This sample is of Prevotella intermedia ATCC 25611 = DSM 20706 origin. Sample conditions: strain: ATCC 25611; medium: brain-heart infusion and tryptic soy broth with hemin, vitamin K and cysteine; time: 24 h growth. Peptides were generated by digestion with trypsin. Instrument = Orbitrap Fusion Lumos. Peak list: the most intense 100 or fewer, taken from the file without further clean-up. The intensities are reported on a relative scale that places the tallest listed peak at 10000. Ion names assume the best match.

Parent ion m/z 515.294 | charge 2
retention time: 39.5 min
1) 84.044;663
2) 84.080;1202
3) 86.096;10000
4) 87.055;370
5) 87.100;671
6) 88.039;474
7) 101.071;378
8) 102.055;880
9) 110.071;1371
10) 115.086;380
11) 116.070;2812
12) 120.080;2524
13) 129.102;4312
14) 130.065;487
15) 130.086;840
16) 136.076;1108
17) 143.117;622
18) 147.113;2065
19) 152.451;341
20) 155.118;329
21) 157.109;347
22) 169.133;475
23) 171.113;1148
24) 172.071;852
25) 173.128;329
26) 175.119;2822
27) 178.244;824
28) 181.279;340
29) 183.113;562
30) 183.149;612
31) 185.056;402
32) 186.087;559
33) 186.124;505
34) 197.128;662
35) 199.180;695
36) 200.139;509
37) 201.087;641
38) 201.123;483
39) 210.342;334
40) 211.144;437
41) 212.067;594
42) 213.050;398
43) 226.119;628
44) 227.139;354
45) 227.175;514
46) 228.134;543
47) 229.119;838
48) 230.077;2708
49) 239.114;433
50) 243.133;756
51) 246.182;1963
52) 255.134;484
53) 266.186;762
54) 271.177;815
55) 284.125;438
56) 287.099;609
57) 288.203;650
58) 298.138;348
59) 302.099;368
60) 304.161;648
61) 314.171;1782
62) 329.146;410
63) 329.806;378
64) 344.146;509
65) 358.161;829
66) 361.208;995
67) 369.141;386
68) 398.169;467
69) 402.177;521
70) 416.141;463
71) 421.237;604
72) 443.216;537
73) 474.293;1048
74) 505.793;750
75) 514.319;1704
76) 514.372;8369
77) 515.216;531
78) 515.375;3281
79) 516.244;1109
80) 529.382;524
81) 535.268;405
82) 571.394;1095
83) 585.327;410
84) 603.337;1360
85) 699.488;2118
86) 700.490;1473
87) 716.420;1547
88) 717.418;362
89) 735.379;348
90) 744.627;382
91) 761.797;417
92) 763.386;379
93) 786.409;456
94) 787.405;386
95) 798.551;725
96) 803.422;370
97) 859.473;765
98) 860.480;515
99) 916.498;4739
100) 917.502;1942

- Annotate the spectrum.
  147.113,y1
246.182,y2
361.208,y3
474.293,y4
603.337,y5
716.420,y6
859.473,y7
916.498,y8
171.113,b2
314.171,b3
129.102,y1-H2O
130.086,y1-NH3
585.327,y5-H2O
421.237,y7-H2O++
143.117,a2
358.161,internal EID
443.216,internal GE(me)LE
84.044,Imm-E-H2O
84.080,Imm-K-NH3
86.096,Imm-L/I
88.039,Imm-D
102.055,Imm-E
87.100,Imm-L/I M+1
717.418,y6 M+1
860.480,y7 M+1
917.502,y8 M+1

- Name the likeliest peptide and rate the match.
  IGE(me)LEIDVK (0.90)